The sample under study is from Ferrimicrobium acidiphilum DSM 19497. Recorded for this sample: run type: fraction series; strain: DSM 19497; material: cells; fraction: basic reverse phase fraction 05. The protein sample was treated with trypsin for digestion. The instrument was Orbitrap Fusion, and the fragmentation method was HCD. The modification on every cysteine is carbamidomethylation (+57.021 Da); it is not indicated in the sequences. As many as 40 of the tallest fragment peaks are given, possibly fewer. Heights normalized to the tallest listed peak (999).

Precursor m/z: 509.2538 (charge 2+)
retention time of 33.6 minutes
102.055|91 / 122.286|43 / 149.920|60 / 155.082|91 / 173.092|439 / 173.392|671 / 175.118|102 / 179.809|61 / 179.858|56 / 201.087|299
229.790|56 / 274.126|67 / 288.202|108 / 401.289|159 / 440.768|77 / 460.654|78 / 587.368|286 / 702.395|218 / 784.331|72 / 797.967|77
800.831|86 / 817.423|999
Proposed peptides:
1. AEDDWLIR (prob. 0.99)
PTMs: none | Elemental formula: C45H68N12O15 | Calculated monoisotopic mass: 1016.4927 Da | Error: +0.3 ppm | Intensity explained: 64% | Bonds covered: 6 of 7 | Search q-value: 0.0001 | Measured neutral mass: 1016.493 Da
Interpreted peaks:
102.055|91 imm. E / 122.286|43 unassigned / 149.920|60 unassigned / 155.082|91 unassigned / 173.092|439 a2 / 173.392|671 unassigned / 175.118|102 y1 / 179.809|61 unassigned / 179.858|56 unassigned / 201.087|299 b2
229.790|56 unassigned / 274.126|67 unassigned / 288.202|108 y2 / 401.289|159 y3 / 440.768|77 unassigned / 460.654|78 unassigned / 587.368|286 y4 / 702.395|218 y5 / 784.331|72 unassigned / 797.967|77 unassigned
800.831|86 unassigned / 817.423|999 y6